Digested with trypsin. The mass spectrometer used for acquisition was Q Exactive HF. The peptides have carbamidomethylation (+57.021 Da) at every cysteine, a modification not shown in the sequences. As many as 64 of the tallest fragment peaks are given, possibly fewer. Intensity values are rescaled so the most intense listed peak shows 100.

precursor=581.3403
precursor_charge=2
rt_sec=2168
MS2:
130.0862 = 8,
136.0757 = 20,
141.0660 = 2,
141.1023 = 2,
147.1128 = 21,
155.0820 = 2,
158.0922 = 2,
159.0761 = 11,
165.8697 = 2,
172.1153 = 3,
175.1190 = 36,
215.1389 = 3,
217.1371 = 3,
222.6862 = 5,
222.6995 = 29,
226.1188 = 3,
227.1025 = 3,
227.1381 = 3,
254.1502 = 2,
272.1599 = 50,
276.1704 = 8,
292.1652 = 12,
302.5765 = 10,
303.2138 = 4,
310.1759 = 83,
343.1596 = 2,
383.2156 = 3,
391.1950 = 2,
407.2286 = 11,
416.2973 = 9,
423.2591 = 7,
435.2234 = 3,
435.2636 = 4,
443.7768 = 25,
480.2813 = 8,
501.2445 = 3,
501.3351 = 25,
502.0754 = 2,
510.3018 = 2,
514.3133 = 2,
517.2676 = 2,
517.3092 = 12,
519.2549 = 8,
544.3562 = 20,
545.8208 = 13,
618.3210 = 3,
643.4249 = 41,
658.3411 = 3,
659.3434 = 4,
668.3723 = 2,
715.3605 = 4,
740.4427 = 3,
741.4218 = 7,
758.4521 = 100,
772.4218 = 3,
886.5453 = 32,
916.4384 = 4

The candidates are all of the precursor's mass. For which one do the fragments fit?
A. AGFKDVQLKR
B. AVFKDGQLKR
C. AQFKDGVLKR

Option A: AGFKDVQLKR.

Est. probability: 99%
Peak identities: 758.4521 = y6, 643.4249 = y5, 175.1190 = y1, 886.5453 = y7, 443.7768 = y7^2, 544.3562 = y4, 545.8208 = y9^2, 517.3092 = y8^2, 416.2973 = y3, 519.2549 = b5, 276.1704 = internal FK, 741.4218 = y6-NH3, 303.2138 = y2, 435.2636 = y7-NH3^2, 618.3210 = b6, 740.4427 = y6-H2O, 501.2445 = b5-H2O, 391.1950 = internal FKD, 343.1596 = internal DVQ, 158.0922 = y1-NH3